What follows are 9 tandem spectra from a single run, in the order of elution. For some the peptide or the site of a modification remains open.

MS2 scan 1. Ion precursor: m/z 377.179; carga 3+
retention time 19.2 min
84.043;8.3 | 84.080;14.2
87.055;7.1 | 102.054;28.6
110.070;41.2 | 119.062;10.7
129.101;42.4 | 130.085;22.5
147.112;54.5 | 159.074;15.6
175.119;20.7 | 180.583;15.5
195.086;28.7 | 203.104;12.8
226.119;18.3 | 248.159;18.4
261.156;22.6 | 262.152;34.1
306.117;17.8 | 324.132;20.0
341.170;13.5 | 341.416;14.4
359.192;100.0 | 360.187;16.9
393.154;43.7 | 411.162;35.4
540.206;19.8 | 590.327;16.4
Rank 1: HGESESNKNK
Conf.: high, 99%
Other possibilities: nothing close
Peak labels: 147.11 [y1] | 393.15 [b4-18] | 129.10 [y1-18] | 110.07 [imm H] | 411.16 [b4] | 195.09 [b2] | 102.05 [imm E] | 261.16 [y2] | 130.09 [y1-17] | 324.13 [b3] | 540.21 [b5] | 306.12 [b3-18] | 360.19 [y6(2+)] | 590.33 [y5] | 84.08 [imm K-17] | 84.04 [imm E-18] | 87.06 [imm N]

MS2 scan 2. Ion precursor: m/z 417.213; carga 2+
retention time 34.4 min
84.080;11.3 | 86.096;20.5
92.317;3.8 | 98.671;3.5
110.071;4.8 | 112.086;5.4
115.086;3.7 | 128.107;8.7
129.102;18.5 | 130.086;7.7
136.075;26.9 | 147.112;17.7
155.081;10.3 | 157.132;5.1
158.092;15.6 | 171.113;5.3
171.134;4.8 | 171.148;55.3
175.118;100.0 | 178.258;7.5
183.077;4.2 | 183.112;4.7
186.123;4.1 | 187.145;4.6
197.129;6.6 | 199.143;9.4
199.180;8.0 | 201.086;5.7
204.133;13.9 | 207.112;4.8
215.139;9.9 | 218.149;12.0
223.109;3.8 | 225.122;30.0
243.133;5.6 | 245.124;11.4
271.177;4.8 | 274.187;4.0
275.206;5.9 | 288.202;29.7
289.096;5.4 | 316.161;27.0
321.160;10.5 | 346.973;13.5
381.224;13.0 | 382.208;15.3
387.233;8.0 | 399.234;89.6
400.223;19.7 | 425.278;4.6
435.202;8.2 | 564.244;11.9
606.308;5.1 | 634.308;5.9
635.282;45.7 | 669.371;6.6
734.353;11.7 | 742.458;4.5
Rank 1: VVAENC[+71.0371]K
Conf.: fairly high, 90%
Other possibilities: nothing close
Peak labels: 171.15 [a2] | 635.28 [y5] | 129.10 [y1-18] | 147.11 [y1] | 564.24 [y4] | 734.35 [y6] | 84.08 [imm K-17] | 321.16 [y2] | 199.14 [b2] | 435.20 [y3] | 130.09 [y1-17]

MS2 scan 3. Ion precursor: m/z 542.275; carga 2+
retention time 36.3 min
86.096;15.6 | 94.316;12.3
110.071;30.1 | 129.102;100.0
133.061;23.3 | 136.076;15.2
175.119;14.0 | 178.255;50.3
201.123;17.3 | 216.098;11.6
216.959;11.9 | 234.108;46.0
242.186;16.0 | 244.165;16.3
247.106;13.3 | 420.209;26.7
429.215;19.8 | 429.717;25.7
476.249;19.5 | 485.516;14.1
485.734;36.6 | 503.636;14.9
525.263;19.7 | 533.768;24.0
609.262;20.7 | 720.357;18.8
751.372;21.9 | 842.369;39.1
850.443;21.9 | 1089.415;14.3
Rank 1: LKENEHVTN
Conf.: high, 99%
Other possibilities: nothing close
Peak labels: 234.11 [y2] | 842.37 [y7] | 485.73 [y8(2+)] | 110.07 [imm H] | 133.06 [y1] | 850.44 [b7] | 751.37 [b6] | 476.25 [b8(2+)] | 201.12 [int VT] | 242.19 [b2] | 86.10 [imm L/I] | 216.10 [y2-18]

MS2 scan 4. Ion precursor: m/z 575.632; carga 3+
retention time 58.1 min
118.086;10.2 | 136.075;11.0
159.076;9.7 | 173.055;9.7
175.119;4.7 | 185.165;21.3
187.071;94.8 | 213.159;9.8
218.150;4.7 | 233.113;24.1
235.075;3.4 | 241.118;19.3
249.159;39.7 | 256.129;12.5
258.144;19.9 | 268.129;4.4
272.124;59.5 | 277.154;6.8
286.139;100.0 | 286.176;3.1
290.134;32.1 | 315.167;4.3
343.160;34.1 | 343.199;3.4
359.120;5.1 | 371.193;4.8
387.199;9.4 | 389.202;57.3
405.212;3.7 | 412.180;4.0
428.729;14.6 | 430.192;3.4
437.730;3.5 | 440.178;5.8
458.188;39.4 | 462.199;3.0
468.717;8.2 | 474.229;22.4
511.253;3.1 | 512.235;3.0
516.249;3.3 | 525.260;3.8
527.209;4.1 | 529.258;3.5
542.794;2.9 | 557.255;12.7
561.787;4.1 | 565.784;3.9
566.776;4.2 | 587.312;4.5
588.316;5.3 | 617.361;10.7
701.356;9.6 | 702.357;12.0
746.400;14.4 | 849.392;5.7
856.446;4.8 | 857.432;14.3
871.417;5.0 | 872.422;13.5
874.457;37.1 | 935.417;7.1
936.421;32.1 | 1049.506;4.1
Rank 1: KEDSISEFLSQARSK
Conf.: very low, 35%
Other possibilities: nothing close
Peak labels: 936.42 [b8] | 258.14 [b2] | 241.12 [b2-17] | 468.72 [b8(2+)] | 1049.51 [b9] | 525.26 [b9(2+)] | 516.25 [b9-18(2+)]
Probable second peptide in the scan: VLSM(ox)NISPDR, 2+, precursor 574.29. Ions: 175.12 [y1] | 213.16 [b2] | 387.20 [y3] | 474.23 [y4] | 587.31 [y5] | 701.36 [y6] | 935.42 [y8]

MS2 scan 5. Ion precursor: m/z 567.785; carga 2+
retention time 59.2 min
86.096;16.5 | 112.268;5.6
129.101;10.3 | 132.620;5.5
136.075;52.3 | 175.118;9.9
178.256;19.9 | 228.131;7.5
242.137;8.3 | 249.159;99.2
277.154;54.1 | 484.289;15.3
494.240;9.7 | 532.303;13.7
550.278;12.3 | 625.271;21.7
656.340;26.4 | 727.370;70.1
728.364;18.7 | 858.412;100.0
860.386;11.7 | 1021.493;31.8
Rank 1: LYMAGDHISK
Conf.: high, 99%
Other possibilities: nothing close
Peak labels: 858.41 [y8] | 249.16 [a2] | 727.37 [y7] | 277.15 [b2] | 136.08 [imm Y] | 1021.49 [y9] | 656.34 [y6] | 86.10 [imm L/I] | 484.29 [y4] | 129.10 [y1-18]

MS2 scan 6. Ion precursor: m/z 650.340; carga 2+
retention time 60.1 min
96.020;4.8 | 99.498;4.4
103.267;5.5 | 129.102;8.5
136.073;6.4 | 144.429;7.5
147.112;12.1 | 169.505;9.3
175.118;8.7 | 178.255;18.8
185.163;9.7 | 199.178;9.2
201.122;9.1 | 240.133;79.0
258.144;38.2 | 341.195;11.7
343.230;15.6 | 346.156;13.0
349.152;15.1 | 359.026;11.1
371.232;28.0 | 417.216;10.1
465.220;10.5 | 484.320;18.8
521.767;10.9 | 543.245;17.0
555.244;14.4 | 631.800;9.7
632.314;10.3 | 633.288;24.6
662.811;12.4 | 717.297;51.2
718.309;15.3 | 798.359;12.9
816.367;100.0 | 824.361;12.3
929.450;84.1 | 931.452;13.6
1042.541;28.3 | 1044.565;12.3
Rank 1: GTVIIVC[+71.0371]SDGHK
Conf.: fairly high, 90%
Other possibilities: nothing close
Peak labels: 816.37 [y7] | 929.45 [y8] | 240.13 [b3-18] | 717.30 [y6] | 258.14 [b3] | 1042.54 [y9] | 371.23 [b4] | 484.32 [b5] | 543.25 [y5] | 798.36 [y7-18] | 147.11 [y1] | 341.20 [y3] | 521.77 [y9(2+)] | 465.22 [y8(2+)] | 201.12 [int TV] | 129.10 [y1-18]

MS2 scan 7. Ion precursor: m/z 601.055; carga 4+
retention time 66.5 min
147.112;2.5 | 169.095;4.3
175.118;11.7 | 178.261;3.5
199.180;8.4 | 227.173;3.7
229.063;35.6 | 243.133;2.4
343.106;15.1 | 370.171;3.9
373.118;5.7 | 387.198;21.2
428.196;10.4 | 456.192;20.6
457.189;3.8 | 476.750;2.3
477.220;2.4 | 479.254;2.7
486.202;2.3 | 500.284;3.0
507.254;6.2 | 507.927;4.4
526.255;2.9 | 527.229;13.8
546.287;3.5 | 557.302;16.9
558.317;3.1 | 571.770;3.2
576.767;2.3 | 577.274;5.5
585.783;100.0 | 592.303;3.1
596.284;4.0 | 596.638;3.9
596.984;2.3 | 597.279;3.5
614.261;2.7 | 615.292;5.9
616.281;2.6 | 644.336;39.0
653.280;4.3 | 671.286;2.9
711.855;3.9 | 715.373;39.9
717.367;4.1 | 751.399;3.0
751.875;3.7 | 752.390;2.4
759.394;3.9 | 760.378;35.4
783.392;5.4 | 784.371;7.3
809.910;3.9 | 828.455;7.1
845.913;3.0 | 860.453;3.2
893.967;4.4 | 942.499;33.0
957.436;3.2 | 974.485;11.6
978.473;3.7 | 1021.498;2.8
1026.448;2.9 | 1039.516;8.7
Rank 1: LEDSVAPAVPTETIKEDSDEKK
Conf.: fairly high, 90%
Other possibilities: nothing close
Peak labels: 760.38 [y13(2+)] | 507.25 [y13(3+)] | 615.29 [b6] | 783.39 [b8] | 893.97 [y16(2+)] | 711.86 [y12(2+)] | 809.91 [y14(2+)] | 978.47 [y8] | 751.88 [y13-17(2+)] | 597.28 [b6-18] | 546.29 [y9(2+)] | 526.26 [b5-18] | 147.11 [y1] | 243.13 [b2]

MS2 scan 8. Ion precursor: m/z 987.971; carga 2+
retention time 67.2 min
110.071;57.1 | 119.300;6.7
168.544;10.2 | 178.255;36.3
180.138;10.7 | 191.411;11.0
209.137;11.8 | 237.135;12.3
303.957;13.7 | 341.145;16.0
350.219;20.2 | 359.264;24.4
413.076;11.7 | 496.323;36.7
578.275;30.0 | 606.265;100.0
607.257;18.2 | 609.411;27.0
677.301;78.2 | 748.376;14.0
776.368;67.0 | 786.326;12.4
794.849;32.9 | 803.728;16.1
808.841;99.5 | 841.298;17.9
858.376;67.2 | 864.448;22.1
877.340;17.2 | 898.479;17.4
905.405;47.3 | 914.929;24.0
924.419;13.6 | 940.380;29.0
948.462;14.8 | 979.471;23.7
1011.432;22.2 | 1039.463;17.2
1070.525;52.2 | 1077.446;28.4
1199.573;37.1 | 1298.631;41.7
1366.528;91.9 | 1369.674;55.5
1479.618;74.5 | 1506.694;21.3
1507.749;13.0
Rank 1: [-17.0265]-QQTQHAVEGDC[+71.0371]DIHVLK
Conf.: fairly high, 90%
Other possibilities: nothing close
Peak labels: 606.27 [b5] | 808.84 [b14(2+)] | 1366.53 [b12] | 677.30 [b6] | 1479.62 [b13] | 858.38 [b15(2+)] | 776.37 [b7] | 110.07 [imm H] | 1369.67 [y12] | 1070.53 [y9] | 905.41 [b8] | 1298.63 [y11] | 1199.57 [y10] | 496.32 [y4] | 1077.45 [b10] | 609.41 [y5] | 359.26 [y3] | 914.93 [b16(2+)] | 350.22 [int IHV] | 898.48 [y7] | 341.15 [b3] | 748.38 [a7] | 237.14 [int HV]

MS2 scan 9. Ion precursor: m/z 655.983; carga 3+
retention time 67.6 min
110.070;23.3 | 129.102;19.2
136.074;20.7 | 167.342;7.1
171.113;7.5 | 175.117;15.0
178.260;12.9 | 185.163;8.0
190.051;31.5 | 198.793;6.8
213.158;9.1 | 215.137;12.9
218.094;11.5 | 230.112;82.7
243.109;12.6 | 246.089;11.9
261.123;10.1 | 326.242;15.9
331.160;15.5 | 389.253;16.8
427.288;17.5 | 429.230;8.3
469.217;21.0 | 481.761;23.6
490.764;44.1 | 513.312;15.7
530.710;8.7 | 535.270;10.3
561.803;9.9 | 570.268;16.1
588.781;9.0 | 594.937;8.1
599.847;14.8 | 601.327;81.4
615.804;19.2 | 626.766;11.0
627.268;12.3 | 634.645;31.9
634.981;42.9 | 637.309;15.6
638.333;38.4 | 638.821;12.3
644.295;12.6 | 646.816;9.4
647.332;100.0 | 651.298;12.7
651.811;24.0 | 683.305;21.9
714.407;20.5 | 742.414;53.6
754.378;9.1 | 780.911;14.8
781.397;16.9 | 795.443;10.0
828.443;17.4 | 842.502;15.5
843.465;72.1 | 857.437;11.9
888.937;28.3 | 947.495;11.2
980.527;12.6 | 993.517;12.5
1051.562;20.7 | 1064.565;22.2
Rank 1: (ac)-M(ox)DTSHEIHDKIPDTLR
Conf.: fairly high, 90%
Other possibilities: nothing close
Peak labels: 601.33 [y5] | 634.98 [precursor-64(3+) 13C] | 634.65 [precursor-64(3+)] | 190.05 [b1] | 888.94 [y15(2+)] | 110.07 [imm H] | 683.31 [b11(2+)] | 714.41 [y6] | 389.25 [y3] | 842.50 [y7] | 175.12 [y1] | 780.91 [y13(2+)] | 627.27 [b10(2+) 13C] | 626.77 [b10(2+)]

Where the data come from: Conditions of this sample: organism: Saccharomyces cerevisiae. Digestion: trypsin. Frag. method: HCD.